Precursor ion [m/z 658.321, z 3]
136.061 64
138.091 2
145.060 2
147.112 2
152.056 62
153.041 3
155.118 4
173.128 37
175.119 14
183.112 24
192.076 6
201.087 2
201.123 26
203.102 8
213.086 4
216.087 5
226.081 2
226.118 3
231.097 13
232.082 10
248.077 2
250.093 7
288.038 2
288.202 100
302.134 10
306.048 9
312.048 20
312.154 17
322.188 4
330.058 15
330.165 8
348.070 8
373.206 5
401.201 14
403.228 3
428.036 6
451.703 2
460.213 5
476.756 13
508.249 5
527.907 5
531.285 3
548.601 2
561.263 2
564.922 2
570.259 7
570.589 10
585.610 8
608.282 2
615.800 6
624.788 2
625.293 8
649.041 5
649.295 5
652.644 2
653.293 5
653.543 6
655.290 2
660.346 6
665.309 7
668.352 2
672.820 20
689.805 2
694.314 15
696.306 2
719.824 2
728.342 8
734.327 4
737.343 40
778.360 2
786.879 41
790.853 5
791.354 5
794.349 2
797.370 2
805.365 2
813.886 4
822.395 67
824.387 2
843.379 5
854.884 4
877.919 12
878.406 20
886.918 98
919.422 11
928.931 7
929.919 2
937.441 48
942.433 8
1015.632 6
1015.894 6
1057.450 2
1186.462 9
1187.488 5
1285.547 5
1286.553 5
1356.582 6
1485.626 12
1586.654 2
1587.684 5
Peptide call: VTEAVENYDRQHQDLR (high, 99%)
Formula: C82H129N27O30 | Calculated monoisotopic mass: 1971.9399 Da | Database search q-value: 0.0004 | Protein match: M28 Zn-Peptidase (CCNA_00933, A0A0H3C4Z2) | Protein positions: 315-330 | Protein's organism: Caulobacter vibrioides | Measured neutral mass: 1971.941 Da
Peaks accounted for: [(175.119, "y1"), (288.202, "y2"), (403.228, "y3"), (531.285, "y4"), (668.352, "y5"), (476.756, "y7 2+"), (615.800, "y9 2+"), (672.820, "y10 2+"), (737.343, "y11 2+"), (786.879, "y12 2+"), (822.395, "y13 2+"), (548.601, "y13 3+"), (886.918, "y14 2+"), (937.441, "y15 2+"), (625.293, "y15 3+"), (201.123, "b2"), (330.165, "b3"), (401.201, "b4"), (843.379, "b14 2+"), (728.342, "y11-H2O 2+"), (778.360, "y12-NH3 2+"), (813.886, "y13-NH3 2+"), (877.919, "y14-H2O 2+"), (878.406, "y14-NH3 2+"), (928.931, "y15-NH3 2+"), (183.112, "b2-H2O"), (312.154, "b3-H2O"), (173.128, "a2"), (373.206, "a4"), (652.644, "p-NH3 3+"), (201.087, "int EA"), (203.102, "int TE-CO"), (213.086, "int TE-H2O"), (231.097, "int TE"), (302.134, "int TEA")]

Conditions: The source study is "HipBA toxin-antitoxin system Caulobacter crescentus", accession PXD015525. Biological source: Caulobacter vibrioides NA1000. Sample details: strain: NA1000; material: cells; genotype: wild type; time: exponential phase; medium: PYE; extract: SCX fraction, IMAC phosphopeptide enrichment. Cleaved with trypsin. Acquisition: HCD on Q Exactive.